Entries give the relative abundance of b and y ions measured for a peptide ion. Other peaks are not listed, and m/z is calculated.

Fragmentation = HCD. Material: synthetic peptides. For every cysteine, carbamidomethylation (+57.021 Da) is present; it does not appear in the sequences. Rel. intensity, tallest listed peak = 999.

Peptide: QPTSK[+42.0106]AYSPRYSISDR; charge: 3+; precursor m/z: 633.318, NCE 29
productMz:657.826; relInt:999; annotation:y11++,
productMz:622.307; relInt:460; annotation:y10++,
productMz:836.918; relInt:460; annotation:y14++,
productMz:540.775; relInt:330; annotation:y9++,
productMz:742.878; relInt:320; annotation:y12++,
productMz:786.394; relInt:310; annotation:y13++,
productMz:175.119; relInt:160; annotation:y1,
productMz:497.259; relInt:130; annotation:y8++,
productMz:885.444; relInt:40; annotation:y15++,
productMz:414.198; relInt:30; annotation:b4,
productMz:740.357; relInt:20; annotation:y6,
productMz:226.119; relInt:10; annotation:b2,
productMz:584.304; relInt:10; annotation:b5

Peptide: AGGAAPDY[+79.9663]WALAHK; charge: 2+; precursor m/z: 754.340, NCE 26
productMz:1180.519; relInt:999; annotation:y9,
productMz:590.763; relInt:989; annotation:y9++,
productMz:626.282; relInt:450; annotation:y10++,
productMz:328.162; relInt:390; annotation:b5,
productMz:257.124; relInt:300; annotation:b4,
productMz:690.311; relInt:120; annotation:y12++,
productMz:1251.556; relInt:110; annotation:y10,
productMz:355.209; relInt:80; annotation:y3,
productMz:718.822; relInt:70; annotation:y13++,
productMz:186.087; relInt:60; annotation:b3,
productMz:284.172; relInt:60; annotation:y2,
productMz:968.439; relInt:60; annotation:y7,
productMz:468.293; relInt:50; annotation:y4,
productMz:539.330; relInt:50; annotation:y5,
productMz:661.800; relInt:50; annotation:y11++,
productMz:147.113; relInt:40; annotation:y1,
productMz:725.409; relInt:40; annotation:y6,
productMz:1083.466; relInt:40; annotation:y8,
productMz:1153.471; relInt:20; annotation:b11,
productMz:1224.509; relInt:20; annotation:b12,
productMz:129.066; relInt:10; annotation:b2,
productMz:425.214; relInt:10; annotation:b6,
productMz:681.287; relInt:10; annotation:b13++,
productMz:783.271; relInt:10; annotation:b8,
productMz:1361.567; relInt:10; annotation:b13

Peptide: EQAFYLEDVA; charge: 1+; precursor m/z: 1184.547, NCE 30
productMz:329.146; relInt:999; annotation:b3,
productMz:258.108; relInt:477; annotation:b2,
productMz:476.214; relInt:386; annotation:b4,
productMz:639.277; relInt:318; annotation:b5,
productMz:752.361; relInt:159; annotation:b6,
productMz:996.431; relInt:91; annotation:b8

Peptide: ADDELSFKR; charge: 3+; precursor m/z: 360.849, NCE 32
productMz:537.314; relInt:999; annotation:y4,
productMz:650.398; relInt:539; annotation:y5,
productMz:175.119; relInt:440; annotation:y1,
productMz:450.282; relInt:210; annotation:y3,
productMz:779.441; relInt:140; annotation:y6,
productMz:303.214; relInt:130; annotation:y2,
productMz:187.071; relInt:70; annotation:b2,
productMz:269.161; relInt:70; annotation:y4++,
productMz:325.703; relInt:50; annotation:y5++,
productMz:447.738; relInt:40; annotation:y7++,
productMz:505.251; relInt:20; annotation:y8++,
productMz:225.645; relInt:10; annotation:y3++,
productMz:302.098; relInt:10; annotation:b3,
productMz:894.468; relInt:10; annotation:y7

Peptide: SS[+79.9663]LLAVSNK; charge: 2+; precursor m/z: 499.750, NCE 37
productMz:518.293; relInt:999; annotation:y5,
productMz:348.188; relInt:929; annotation:y3,
productMz:631.377; relInt:619; annotation:y6,
productMz:447.256; relInt:470; annotation:y4,
productMz:261.156; relInt:370; annotation:y2,
productMz:147.113; relInt:200; annotation:y1,
productMz:255.038; relInt:60; annotation:b2,
productMz:744.461; relInt:40; annotation:y7,
productMz:368.122; relInt:30; annotation:b3,
productMz:316.192; relInt:10; annotation:y6++

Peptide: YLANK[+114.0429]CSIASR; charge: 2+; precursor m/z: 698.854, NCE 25
productMz:560.780; relInt:999; annotation:y9++,
productMz:1120.553; relInt:629; annotation:y9,
productMz:693.335; relInt:500; annotation:y6,
productMz:277.155; relInt:330; annotation:b2,
productMz:1049.516; relInt:330; annotation:y8,
productMz:333.188; relInt:250; annotation:y3,
productMz:525.261; relInt:230; annotation:y8++,
productMz:935.473; relInt:230; annotation:y7,
productMz:617.322; relInt:220; annotation:y10++,
productMz:533.304; relInt:180; annotation:y5,
productMz:704.373; relInt:140; annotation:b5,
productMz:175.119; relInt:130; annotation:y1,
productMz:262.151; relInt:120; annotation:y2,
productMz:348.192; relInt:100; annotation:b3,
productMz:1064.519; relInt:100; annotation:b8,
productMz:446.272; relInt:70; annotation:y4,
productMz:864.403; relInt:60; annotation:b6,
productMz:462.235; relInt:50; annotation:b4,
productMz:1135.556; relInt:50; annotation:b9,
productMz:1222.589; relInt:50; annotation:b10,
productMz:468.240; relInt:40; annotation:y7++

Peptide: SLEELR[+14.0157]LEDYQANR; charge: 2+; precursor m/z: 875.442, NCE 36
productMz:651.321; relInt:999; annotation:y5,
productMz:1099.563; relInt:859; annotation:b9,
productMz:1008.474; relInt:430; annotation:y8,
productMz:646.341; relInt:400; annotation:y10++,
productMz:175.119; relInt:240; annotation:y1,
productMz:201.123; relInt:240; annotation:b2,
productMz:895.390; relInt:220; annotation:y7,
productMz:766.348; relInt:200; annotation:y6,
productMz:459.209; relInt:180; annotation:b4,
productMz:330.166; relInt:150; annotation:b3,
productMz:710.863; relInt:150; annotation:y11++,
productMz:984.536; relInt:120; annotation:b8,
productMz:1262.626; relInt:110; annotation:b10,
productMz:1390.685; relInt:90; annotation:b11,
productMz:1575.765; relInt:70; annotation:b13,
productMz:360.199; relInt:60; annotation:y3,
productMz:742.409; relInt:60; annotation:b6,
productMz:289.162; relInt:50; annotation:y2,
productMz:488.258; relInt:50; annotation:y4,
productMz:1461.722; relInt:50; annotation:b12,
productMz:572.293; relInt:20; annotation:b5,
productMz:589.799; relInt:20; annotation:y9++

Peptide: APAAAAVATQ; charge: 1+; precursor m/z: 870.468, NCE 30
productMz:453.246; relInt:999; annotation:b6,
productMz:311.171; relInt:839; annotation:b4,
productMz:552.314; relInt:689; annotation:b7,
productMz:240.134; relInt:519; annotation:b3,
productMz:382.208; relInt:430; annotation:b5,
productMz:623.351; relInt:240; annotation:b8,
productMz:169.097; relInt:160; annotation:b2,
productMz:147.076; relInt:150; annotation:y1,
productMz:248.124; relInt:140; annotation:y2,
productMz:724.399; relInt:140; annotation:b9

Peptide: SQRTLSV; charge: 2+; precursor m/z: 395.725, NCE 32
productMz:118.086; relInt:999; annotation:y1,
productMz:586.331; relInt:879; annotation:b5,
productMz:205.118; relInt:799; annotation:y2,
productMz:473.247; relInt:729; annotation:b4,
productMz:673.363; relInt:709; annotation:b6,
productMz:575.351; relInt:529; annotation:y5,
productMz:372.199; relInt:300; annotation:b3,
productMz:216.098; relInt:110; annotation:b2,
productMz:703.410; relInt:110; annotation:y6,
productMz:237.127; relInt:90; annotation:b4++,
productMz:337.185; relInt:30; annotation:b6++

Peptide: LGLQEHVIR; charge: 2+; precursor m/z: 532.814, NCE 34
productMz:781.432; relInt:999; annotation:y6,
productMz:653.373; relInt:959; annotation:y5,
productMz:476.272; relInt:769; annotation:y8++,
productMz:524.330; relInt:739; annotation:y4,
productMz:951.537; relInt:470; annotation:y8,
productMz:447.761; relInt:370; annotation:y7++,
productMz:175.119; relInt:360; annotation:y1,
productMz:387.271; relInt:320; annotation:y3,
productMz:288.203; relInt:280; annotation:y2,
productMz:171.113; relInt:250; annotation:b2,
productMz:894.516; relInt:200; annotation:y7,
productMz:391.219; relInt:160; annotation:y6++,
productMz:284.197; relInt:90; annotation:b3,
productMz:777.425; relInt:90; annotation:b7,
productMz:678.357; relInt:80; annotation:b6,
productMz:262.669; relInt:50; annotation:y4++,
productMz:412.255; relInt:40; annotation:b4,
productMz:890.509; relInt:40; annotation:b8,
productMz:327.190; relInt:20; annotation:y5++,
productMz:541.298; relInt:10; annotation:b5

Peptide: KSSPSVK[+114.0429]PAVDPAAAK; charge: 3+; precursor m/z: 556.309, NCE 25
productMz:839.462; relInt:999; annotation:y9,
productMz:420.235; relInt:440; annotation:y9++,
productMz:414.732; relInt:360; annotation:b7++,
productMz:586.320; relInt:300; annotation:b6,
productMz:828.457; relInt:210; annotation:b7,
productMz:541.304; relInt:180; annotation:y10++,
productMz:457.277; relInt:170; annotation:y5,
productMz:671.372; relInt:140; annotation:y7,
productMz:572.304; relInt:100; annotation:y6,
productMz:498.777; relInt:80; annotation:b9++,
productMz:742.409; relInt:80; annotation:y8,
productMz:548.311; relInt:60; annotation:b10++,
productMz:682.880; relInt:50; annotation:y13++,
productMz:303.166; relInt:40; annotation:b3,
productMz:605.825; relInt:40; annotation:b11++,
productMz:769.912; relInt:40; annotation:y15++,
productMz:463.259; relInt:30; annotation:b8++,
productMz:487.251; relInt:30; annotation:b5,
productMz:216.134; relInt:20; annotation:b2,
productMz:726.396; relInt:20; annotation:y14++,
productMz:147.113; relInt:10; annotation:y1,
productMz:218.150; relInt:10; annotation:y2,
productMz:760.907; relInt:10; annotation:b15++,
productMz:1081.600; relInt:10; annotation:y10

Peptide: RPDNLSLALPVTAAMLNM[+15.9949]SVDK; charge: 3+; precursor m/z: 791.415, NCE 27
productMz:980.552; relInt:999; annotation:b9,
productMz:867.468; relInt:480; annotation:b8,
productMz:1024.480; relInt:280; annotation:y9,
productMz:434.238; relInt:250; annotation:b8++,
productMz:696.847; relInt:250; annotation:y13++,
productMz:822.403; relInt:250; annotation:y7,
productMz:953.443; relInt:220; annotation:y8,
productMz:1392.686; relInt:220; annotation:y13,
productMz:709.319; relInt:200; annotation:y6,
productMz:1196.565; relInt:190; annotation:y11,
productMz:1095.517; relInt:150; annotation:y10,
productMz:490.780; relInt:130; annotation:b9++,
productMz:539.306; relInt:110; annotation:b10++,
productMz:262.140; relInt:90; annotation:y2,
productMz:796.431; relInt:90; annotation:b7,
productMz:1176.674; relInt:90; annotation:b11,
productMz:448.240; relInt:60; annotation:y4,
productMz:147.113; relInt:50; annotation:y1,
productMz:595.276; relInt:50; annotation:y5,
productMz:639.364; relInt:50; annotation:b12++,
productMz:398.719; relInt:40; annotation:b7++,
productMz:588.840; relInt:40; annotation:b11++,
productMz:674.883; relInt:40; annotation:b13++,
productMz:598.786; relInt:30; annotation:y11++,
productMz:683.347; relInt:30; annotation:b6,
productMz:963.003; relInt:30; annotation:b18++,
productMz:1295.633; relInt:30; annotation:y12,
productMz:1419.795; relInt:30; annotation:b14,
productMz:596.315; relInt:20; annotation:b5,
productMz:1348.758; relInt:20; annotation:b13,
productMz:1505.770; relInt:20; annotation:y14